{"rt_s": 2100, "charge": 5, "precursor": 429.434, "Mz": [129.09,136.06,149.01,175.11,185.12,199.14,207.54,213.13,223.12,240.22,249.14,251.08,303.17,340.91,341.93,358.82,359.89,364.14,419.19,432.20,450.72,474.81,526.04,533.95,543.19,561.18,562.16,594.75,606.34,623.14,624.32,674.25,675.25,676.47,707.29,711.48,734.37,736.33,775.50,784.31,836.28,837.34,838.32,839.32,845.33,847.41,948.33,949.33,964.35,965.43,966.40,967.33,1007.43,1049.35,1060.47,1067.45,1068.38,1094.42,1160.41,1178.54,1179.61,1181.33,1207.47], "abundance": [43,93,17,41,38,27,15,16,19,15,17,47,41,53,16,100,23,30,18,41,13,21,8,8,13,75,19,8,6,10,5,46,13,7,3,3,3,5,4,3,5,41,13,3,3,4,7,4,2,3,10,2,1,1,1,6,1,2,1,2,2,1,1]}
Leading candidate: VILHLKEDQTEYLEEKR
Chance of being right: 99%
Chemical formula: C95H155N25O31; Explained intensity: 53%; Backbone bonds with an ion: 11 of 16
What each peak is:
| m/z | ion |
|---|---|
| 136.06 | imm Y |
| 561.18 | y4 |
| 674.25 | y5 |
| 175.11 | y1 |
| 432.20 | y3 |
| 837.34 | y6 |
| 303.17 | y2 |
| 185.12 | a2 |
| 474.81 | b8++ |
| 562.16 | y4 isotope |
| 223.12 | b4-H2O++ |
| 419.19 | y6++ |
| 213.13 | b2 |
| 543.19 | y4-H2O |
| 838.32 | y6 isotope |
| 675.25 | y5 isotope |
| 966.40 | y7 |
| 1067.45 | y8 |
| 775.50 | y12-H2O++ |
| 847.41 | b14-H2O++ |
| 784.31 | y12++ |
| 711.48 | y11-H2O++ |
| 967.33 | y7 isotope |
| 1178.54 | y9-NH3 |
| 1179.61 | y9-NH3 isotope |
| 1068.38 | y8 isotope |

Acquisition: The biological material was derived from Xenopus laevis. The proteins had been digested by trypsin. Fragmentation: HCD; instrument: Orbitrap Fusion. Fragments were measured at unit resolution, so match them within 0.5 m/z.